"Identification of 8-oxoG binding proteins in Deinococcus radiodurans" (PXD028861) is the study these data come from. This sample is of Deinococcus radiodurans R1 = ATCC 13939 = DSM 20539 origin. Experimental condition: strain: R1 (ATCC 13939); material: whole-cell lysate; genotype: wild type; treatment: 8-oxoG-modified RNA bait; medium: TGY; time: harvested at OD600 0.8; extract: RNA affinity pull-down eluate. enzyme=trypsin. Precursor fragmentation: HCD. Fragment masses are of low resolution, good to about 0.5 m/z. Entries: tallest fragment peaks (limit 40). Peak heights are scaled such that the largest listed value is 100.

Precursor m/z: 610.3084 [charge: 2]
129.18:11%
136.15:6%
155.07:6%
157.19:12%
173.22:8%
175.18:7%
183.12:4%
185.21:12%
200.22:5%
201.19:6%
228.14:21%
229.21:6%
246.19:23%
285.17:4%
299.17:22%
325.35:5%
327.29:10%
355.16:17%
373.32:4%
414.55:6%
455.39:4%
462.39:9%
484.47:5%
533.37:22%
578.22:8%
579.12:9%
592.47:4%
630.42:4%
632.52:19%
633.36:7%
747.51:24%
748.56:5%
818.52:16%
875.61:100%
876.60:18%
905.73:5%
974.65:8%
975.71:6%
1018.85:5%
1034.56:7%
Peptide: SGTVGADVAGMVR (prob. 99%)
Modifications: none; Elemental formula: C49H86N16O18S; Calculated monoisotopic mass: 1218.6027 Da; Intensity explained: 65%; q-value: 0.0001; Protein: Large ribosomal subunit protein uL1 (rplA, Q9RSS8); Protein positions: 143-155; Precursor neutral mass: 1218.602 Da
Matched peaks:
157.19 y1-H2O
175.18 y1
228.14 b3-H2O
246.19 b3
327.29 b4-H2O
455.39 b6-H2O
462.39 y4
533.37 y5
632.52 y6
633.36 y6 isotope
747.51 y7
748.56 y7 isotope
818.52 y8
875.61 y9
876.60 y9 isotope
974.65 y10
975.71 y10 isotope